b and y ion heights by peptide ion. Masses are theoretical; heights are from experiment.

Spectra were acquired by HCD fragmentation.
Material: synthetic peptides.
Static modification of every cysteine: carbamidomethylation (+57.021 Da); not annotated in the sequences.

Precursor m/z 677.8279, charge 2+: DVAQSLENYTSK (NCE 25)
> 147.113; 4 (y1)
> 215.103; 98 (b2)
> 234.145; 15 (y2)
> 286.140; 38 (b3)
> 335.193; 19 (y3)
> 414.198; 16 (b4)
> 427.716; 1 (y7++)
> 471.232; 1 (y8++)
> 498.256; 11 (y4)
> 501.230; 12 (b5)
> 535.262; 17 (y9++)
> 570.780; 32 (y10++)
> 612.299; 21 (y5)
> 614.314; 4 (b6)
> 620.314; 1 (y11++)
> 741.341; 41 (y6)
> 743.357; 2 (b7)
> 854.425; 32 (y7)
> 857.400; 1 (b8)
> 941.457; 100 (y8)
> 1020.463; 3 (b9)
> 1069.516; 24 (y9)
> 1121.511; 1 (b10)
> 1140.553; 31 (y10)

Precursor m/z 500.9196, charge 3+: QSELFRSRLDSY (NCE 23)
> 182.081; 57 (y1)
> 216.098; 5 (b2)
> 269.113; 14 (y2)
> 448.733; 22 (y7++)
> 522.267; 96 (y8++)
> 578.809; 68 (y9++)
> 616.823; 7 (b10++)
> 643.330; 100 (y10++)
> 660.339; 9 (b11++)
> 686.846; 68 (y11++)
> 740.357; 4 (y6)

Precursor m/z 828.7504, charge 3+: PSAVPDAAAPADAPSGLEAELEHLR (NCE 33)
> 175.119; 15 (y1)
> 185.092; 22 (b2)
> 256.129; 100 (b3)
> 288.203; 8 (y2)
> 334.198; 2 (y5++)
> 355.198; 42 (b4)
> 425.262; 19 (y3)
> 434.238; 2 (y7++)
> 498.759; 2 (y8++)
> 554.305; 12 (y4)
> 555.301; 6 (y9++)
> 567.277; 5 (b6)
> 583.812; 3 (y10++)
> 627.328; 4 (y11++)
> 638.314; 8 (b7)
> 667.389; 16 (y5)
> 675.854; 18 (y12++)
> 711.373; 8 (y13++)
> 768.886; 2 (y14++)
> 780.389; 28 (b9)
> 796.431; 11 (y6)
> 852.931; 24 (y16++)
> 867.468; 23 (y7)
> 888.450; 5 (y17++)
> 948.479; 3 (b11)
> 959.487; 3 (y19++)
> 996.511; 25 (y8)
> 1063.505; 5 (b12)
> 1065.527; 10 (y21++)
> 1109.595; 4 (y9)
> 1134.543; 7 (b13)
> 1166.616; 11 (y10)
> 1253.648; 13 (y11)
> 1350.701; 39 (y12)
> 1421.738; 13 (y13)
> 1536.765; 4 (y14)
> 1607.802; 3 (y15)
> 1704.855; 14 (y16)

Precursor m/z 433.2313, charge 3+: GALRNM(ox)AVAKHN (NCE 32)
> 129.066; 12 (b2)
> 133.061; 17 (y1)
> 270.120; 100 (y2)
> 284.664; 11 (y5++)
> 330.168; 16 (b6++)
> 398.215; 13 (y3)
> 469.252; 48 (y4)
> 512.294; 23 (b5)
> 528.772; 10 (y9++)
> 568.320; 27 (y5)
> 585.314; 25 (y10++)
> 639.357; 12 (y6)
> 659.329; 14 (b6)
> 730.366; 24 (b7)

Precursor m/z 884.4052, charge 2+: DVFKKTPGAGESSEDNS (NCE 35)
> 106.050; 5 (y1)
> 215.103; 91 (b2)
> 220.093; 20 (y2)
> 335.120; 18 (y3)
> 362.171; 23 (b3)
> 464.162; 13 (y4)
> 490.266; 14 (b4)
> 565.796; 6 (b11++)
> 609.312; 13 (b12++)
> 618.361; 45 (b5)
> 717.349; 23 (b14++)
> 719.409; 100 (b6)
> 774.862; 30 (b15++)
> 777.358; 12 (y15++)
> 831.884; 13 (b16++)
> 1049.402; 61 (y11)

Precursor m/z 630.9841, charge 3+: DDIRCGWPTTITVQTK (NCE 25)
> 147.113; 16 (y1)
> 231.061; 7 (b2)
> 248.160; 6 (y2)
> 376.219; 5 (y3)
> 395.737; 4 (y7++)
> 452.193; 37 (b7++)
> 475.287; 14 (y4)
> 494.787; 100 (y9++)
> 500.719; 14 (b8++)
> 551.243; 5 (b9++)
> 576.335; 44 (y5)
> 689.419; 28 (y6)
> 717.298; 15 (b6)
> 790.467; 40 (y7)
> 830.946; 7 (y14++)
> 891.515; 22 (y8)
> 903.378; 97 (b7)
> 988.567; 40 (y9)